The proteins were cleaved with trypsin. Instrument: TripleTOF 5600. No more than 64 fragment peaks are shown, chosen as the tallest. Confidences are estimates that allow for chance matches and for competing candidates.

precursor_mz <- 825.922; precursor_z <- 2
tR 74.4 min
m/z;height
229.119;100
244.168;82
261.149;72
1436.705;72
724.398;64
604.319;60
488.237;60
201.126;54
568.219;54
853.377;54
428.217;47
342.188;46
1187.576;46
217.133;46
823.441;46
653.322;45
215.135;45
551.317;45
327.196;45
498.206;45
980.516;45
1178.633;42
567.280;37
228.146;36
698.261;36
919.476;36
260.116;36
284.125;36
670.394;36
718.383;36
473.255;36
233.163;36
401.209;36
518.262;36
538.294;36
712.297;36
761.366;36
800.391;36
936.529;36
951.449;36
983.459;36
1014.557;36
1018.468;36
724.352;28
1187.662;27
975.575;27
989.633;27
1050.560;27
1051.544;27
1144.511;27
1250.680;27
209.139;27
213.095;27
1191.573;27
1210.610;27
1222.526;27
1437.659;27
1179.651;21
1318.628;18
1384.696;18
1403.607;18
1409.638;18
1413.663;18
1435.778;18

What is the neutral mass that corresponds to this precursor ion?
By the relation M = (m/z − 1.00728) × 2, M is 1649.829 Da.

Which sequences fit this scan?
  ITGEAENLVADFFPK	confident

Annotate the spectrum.
ion	m/z
y2	244.168
y4	538.294
y5	653.322
y7	823.441
y8	936.529
y9	1050.560
y13	1436.705
b2	215.135
b4	401.209
y8-NH3	919.476
b10-H2O	980.516
internal-AENL	428.217

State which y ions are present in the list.
y2, y4, y5, y7, y8, y9 and y13.

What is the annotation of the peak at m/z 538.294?
m/z 538.294 represents y4, namely the last 4 residues (FFPK), charge 1+.

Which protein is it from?
Proteasome activator complex subunit 3 (LOC110486387, A0A8C7UDV8), residues 48 to 62 (shared; other genes: 2).